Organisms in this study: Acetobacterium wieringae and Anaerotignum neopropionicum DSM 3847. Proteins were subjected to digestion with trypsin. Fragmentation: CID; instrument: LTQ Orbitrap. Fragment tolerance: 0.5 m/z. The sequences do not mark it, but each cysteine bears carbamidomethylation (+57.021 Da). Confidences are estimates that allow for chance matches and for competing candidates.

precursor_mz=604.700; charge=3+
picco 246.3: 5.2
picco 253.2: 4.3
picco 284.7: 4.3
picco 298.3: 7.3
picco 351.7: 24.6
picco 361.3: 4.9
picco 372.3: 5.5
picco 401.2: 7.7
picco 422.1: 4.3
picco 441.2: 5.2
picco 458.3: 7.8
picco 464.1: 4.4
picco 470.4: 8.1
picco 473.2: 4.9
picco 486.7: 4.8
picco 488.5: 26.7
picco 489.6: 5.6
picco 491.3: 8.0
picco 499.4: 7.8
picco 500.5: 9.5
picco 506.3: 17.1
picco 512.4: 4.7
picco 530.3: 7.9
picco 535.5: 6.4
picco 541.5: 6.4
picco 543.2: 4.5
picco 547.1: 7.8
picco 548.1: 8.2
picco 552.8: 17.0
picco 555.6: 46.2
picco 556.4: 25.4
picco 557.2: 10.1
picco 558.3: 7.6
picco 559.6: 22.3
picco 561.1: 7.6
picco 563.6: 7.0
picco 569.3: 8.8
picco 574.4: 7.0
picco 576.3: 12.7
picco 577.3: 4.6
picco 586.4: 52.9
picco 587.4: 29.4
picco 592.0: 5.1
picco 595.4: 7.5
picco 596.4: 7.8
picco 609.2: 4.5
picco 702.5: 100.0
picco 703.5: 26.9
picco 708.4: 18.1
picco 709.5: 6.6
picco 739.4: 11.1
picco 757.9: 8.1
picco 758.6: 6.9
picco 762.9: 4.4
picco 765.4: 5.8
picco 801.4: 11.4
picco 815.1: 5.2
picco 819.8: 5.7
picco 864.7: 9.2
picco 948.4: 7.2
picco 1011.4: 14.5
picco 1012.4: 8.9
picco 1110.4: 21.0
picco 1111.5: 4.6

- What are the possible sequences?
  IALPSLLGVFVPM[+15.9949]GLIR
Probability correct: 0.99

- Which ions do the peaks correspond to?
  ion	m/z
y6 2+	351.7
y4-NH3	441.2
y4	458.3
b5-H2O	464.1
b10 2+	506.3
y10 2+	552.8
b11 2+	555.6
y6	702.5
y6 iso1	703.5
b7	708.4
y14 2+	757.9
b15 2+	762.9
b8	765.4
y7	801.4
b9	864.7
y8	948.4
b10	1011.4
b10 iso1	1012.4
b11	1110.4
b11 iso1	1111.5

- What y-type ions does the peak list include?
  y4, y6, y7, y8, y10 and y14.

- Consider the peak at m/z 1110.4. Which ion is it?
  Identity of m/z 1110.4: b11 - the first 11 residues (IALPSLLGVFV), charge 1+.

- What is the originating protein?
  DUF308 domain-containing protein (FXB42_08080, A0A5D0WNT3, Acetobacterium wieringae), residues 192 to 208.